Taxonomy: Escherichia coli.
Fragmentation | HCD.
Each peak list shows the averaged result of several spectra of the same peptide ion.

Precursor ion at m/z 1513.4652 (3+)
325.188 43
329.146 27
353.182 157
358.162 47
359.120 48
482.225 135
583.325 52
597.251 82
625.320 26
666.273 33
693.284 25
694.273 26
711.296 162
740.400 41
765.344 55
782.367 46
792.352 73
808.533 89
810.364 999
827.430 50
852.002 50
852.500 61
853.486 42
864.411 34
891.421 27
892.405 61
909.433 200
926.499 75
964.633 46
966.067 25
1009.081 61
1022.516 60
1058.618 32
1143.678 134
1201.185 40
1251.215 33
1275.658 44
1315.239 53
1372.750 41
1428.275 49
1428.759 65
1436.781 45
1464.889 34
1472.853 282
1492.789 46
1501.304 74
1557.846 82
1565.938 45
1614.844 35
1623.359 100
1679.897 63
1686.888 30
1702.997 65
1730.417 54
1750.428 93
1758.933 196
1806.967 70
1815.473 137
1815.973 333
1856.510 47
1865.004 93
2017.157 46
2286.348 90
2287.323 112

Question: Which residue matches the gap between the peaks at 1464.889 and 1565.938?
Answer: The observed gap, 101.049, agrees with the residue mass of threonine (T), 101.048.

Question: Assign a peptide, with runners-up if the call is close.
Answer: E(pyro)QLEDNVVLGTLMLEQDEVDGLVSGAVHTTANTIRPPLQLIK
Certainty: almost certain
Lower-ranked matches: -

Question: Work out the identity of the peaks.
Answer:
* 325.19 = a3
* 329.15 = internal DNV
* 353.18 = b3
* 358.16 = internal LED
* 359.12 = internal EDN
* 482.23 = b4
* 597.25 = b5
* 693.28 = b6-H2O
* 694.27 = b6-NH3
* 711.30 = b6
* 782.37 = a7
* 792.35 = b7-H2O
* 808.53 = y7
* 810.36 = b7
* 852.00 = y15++
* 852.50 = y15++ 13C
* 891.42 = b8-H2O
* 892.41 = b8-NH3
* 909.43 = b8
* 964.63 = y8
* 1009.08 = y19++
* 1022.52 = b9
* 1058.62 = y20++
* 1143.68 = y22++
* 1201.19 = y23++
* 1275.66 = b12-H2O
* 1315.24 = y25++
* 1372.75 = y26++
* 1428.28 = y27-NH3++
* 1428.76 = y27-NH3++ 13C
* 1436.78 = y27++
* 1464.89 = y13
* 1492.79 = y28-NH3++
* 1501.30 = y28++
* 1557.85 = y29++
* 1565.94 = y14
* 1623.36 = y30++
* 1679.90 = y31++
* 1703.00 = y15
* 1730.42 = y32++
* 1750.43 = y33-NH3++
* 1758.93 = y33++
* 1806.97 = y34-NH3++
* 1815.47 = y34++
* 1815.97 = y34++ 13C
* 1856.51 = y35-NH3++
* 1865.00 = y35++
* 2017.16 = y19
* 2286.35 = y22
* 2287.32 = y22 13C

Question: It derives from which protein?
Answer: Phosphate acetyltransferase (pta, P0A9M8), residues 488 to 529.

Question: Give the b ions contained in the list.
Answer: b3, b4, b5, b6, b7, b8 and b9.